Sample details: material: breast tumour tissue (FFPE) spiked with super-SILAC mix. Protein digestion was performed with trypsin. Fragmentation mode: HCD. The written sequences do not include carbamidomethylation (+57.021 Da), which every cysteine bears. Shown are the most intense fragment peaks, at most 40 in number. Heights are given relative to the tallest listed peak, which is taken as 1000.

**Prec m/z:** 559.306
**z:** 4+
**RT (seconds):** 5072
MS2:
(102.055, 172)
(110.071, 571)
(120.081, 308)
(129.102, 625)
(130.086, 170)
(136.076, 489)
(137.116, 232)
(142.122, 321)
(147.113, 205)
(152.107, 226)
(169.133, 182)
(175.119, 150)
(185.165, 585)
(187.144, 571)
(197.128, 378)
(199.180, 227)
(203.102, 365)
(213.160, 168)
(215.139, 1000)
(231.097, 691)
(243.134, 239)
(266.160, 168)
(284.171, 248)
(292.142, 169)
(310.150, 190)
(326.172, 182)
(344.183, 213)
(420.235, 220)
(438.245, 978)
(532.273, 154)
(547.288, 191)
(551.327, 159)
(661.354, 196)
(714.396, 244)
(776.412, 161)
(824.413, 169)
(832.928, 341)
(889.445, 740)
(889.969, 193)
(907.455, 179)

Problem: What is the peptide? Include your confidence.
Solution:
1. LTEIINTQHENVKYLPGHK | 99%

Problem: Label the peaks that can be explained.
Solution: y1 at 147.113 | y2 at 284.171 | y4 at 438.245 | y5 at 551.327 | y6 at 714.396 | y11²⁺ at 661.354 | y14²⁺ at 832.928 | b2 at 215.139 | b3 at 344.183 | y1-H2O at 129.102 | y1-NH3 at 130.086 | y2-H2O at 266.160 | y4-H2O at 420.235 | y14-NH3²⁺ at 824.413 | b2-H2O at 197.128 | b3-H2O at 326.172 | b15-H2O²⁺ at 889.969 | a2 at 187.144 | internal TE-CO at 203.102 | internal TE at 231.097 | internal EI at 243.134 | internal PGH at 292.142 | Imm-E at 102.055 | Imm-H at 110.071 | Imm-Y at 136.076

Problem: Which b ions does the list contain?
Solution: b2 and b3.